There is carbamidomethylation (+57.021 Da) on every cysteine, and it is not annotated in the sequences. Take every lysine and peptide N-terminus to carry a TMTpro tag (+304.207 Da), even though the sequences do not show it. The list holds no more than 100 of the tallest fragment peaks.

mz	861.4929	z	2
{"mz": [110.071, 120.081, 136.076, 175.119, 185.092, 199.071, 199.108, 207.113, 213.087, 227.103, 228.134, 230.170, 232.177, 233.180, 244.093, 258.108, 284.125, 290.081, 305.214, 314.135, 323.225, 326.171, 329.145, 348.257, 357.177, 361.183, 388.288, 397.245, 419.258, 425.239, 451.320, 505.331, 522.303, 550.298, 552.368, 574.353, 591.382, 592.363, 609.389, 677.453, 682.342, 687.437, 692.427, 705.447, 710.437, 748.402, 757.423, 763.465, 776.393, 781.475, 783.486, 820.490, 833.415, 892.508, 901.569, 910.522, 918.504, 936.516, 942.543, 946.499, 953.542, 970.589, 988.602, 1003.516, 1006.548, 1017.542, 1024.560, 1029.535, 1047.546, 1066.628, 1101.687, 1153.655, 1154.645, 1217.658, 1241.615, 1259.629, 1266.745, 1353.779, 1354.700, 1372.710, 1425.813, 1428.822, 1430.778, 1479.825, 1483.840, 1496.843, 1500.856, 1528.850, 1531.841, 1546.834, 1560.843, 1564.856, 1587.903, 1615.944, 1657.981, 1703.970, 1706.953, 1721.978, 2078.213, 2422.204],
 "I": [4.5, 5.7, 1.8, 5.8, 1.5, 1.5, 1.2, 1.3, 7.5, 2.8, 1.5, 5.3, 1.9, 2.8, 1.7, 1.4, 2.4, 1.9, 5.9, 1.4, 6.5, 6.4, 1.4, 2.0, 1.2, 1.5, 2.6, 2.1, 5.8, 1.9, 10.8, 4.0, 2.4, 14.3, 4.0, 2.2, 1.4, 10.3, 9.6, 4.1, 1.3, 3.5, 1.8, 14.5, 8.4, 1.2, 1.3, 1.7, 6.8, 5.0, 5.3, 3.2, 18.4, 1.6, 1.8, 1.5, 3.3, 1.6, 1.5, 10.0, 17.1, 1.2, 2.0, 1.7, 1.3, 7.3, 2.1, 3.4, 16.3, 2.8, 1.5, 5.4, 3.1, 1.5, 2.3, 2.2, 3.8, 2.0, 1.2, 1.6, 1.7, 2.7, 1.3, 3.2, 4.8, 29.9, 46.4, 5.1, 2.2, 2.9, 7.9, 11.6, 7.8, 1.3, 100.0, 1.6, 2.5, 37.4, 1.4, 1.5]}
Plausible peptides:
* SLSIPVSLLM(ox)GER, probability 90%
Mods: oxidation on M10; Chemical formula: C69[13C]7H133N17[15N]2O23S; Calculated monoisotopic mass: 1720.9718 Da; Error: -0.3 ppm; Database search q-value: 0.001; Protein match: Lysosomal alpha-glucosidase (Gaa, Q6P7A9); Neutral mass: 1720.971 Da
Peak assignments: y(1) 175.119, cleaved tag 305.214, y(3) 361.183, b(2) 505.331, b(3)-H2O 574.353, b(3) 592.363, a(4) 677.453, b(4)-H2O 687.437, b(4) 705.447, y(7)-CH4SO 757.423, b(6) 901.569, y(9)-CH4SO 953.542, b(7)-H2O 970.589, b(7) 988.602, y(9) 1017.542, y(10)-CH4SO 1066.628, b(8) 1101.687, y(11)-CH4SO 1153.655, y(11) 1217.658, y(12)-CH4SO 1266.745, precursor 1721.978

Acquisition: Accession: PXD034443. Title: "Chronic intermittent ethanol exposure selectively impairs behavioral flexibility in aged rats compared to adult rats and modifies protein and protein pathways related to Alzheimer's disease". organism=Rattus norvegicus. Sample conditions: material: hippocampus; time: aged (70 weeks old at start); tmt mix: ethanol gavage and water gavage rats; fraction: 14. Protease used: trypsin. The instrument was Q Exactive HF.